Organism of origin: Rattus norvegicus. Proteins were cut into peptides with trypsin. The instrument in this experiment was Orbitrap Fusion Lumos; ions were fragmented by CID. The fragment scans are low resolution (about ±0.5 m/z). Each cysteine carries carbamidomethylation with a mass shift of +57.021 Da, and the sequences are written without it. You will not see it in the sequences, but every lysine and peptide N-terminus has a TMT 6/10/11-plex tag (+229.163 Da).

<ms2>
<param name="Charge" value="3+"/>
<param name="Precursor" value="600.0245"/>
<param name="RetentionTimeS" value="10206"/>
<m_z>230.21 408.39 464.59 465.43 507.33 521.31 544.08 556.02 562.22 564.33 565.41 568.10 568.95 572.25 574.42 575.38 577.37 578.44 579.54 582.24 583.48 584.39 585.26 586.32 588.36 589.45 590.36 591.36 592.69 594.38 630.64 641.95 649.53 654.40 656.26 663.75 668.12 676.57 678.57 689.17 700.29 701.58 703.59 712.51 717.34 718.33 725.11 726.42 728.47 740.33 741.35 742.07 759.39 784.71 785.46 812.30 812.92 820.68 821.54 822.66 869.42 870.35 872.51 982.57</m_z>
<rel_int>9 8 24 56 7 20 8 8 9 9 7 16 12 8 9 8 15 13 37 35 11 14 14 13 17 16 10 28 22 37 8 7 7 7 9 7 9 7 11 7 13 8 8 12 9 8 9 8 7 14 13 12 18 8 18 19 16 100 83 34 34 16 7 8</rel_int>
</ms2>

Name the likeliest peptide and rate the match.
SFLYEIVANKR
Conf.: firm

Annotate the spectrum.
[(717.34, "y_4"), (465.43, "y_6^2"), (668.12, "y_9^2"), (577.37, "b_3"), (740.33, "b_4"), (869.42, "b_5"), (982.57, "b_6"), (812.92, "b_10^2"), (594.38, "parent-H2O^3"), (870.35, "b_5 13C")]

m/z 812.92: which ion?
m/z: 812.92 | Ion: b_10^2 | Description: the first 10 residues (SFLYEIVANK), charge 2+

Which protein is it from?
Deoxynucleoside triphosphate triphosphohydrolase SAMHD1 (Samhd1, D3Z898), residues 294 to 304.

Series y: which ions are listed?
y4, y6 and y9.

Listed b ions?
b3, b4, b5, b6 and b10.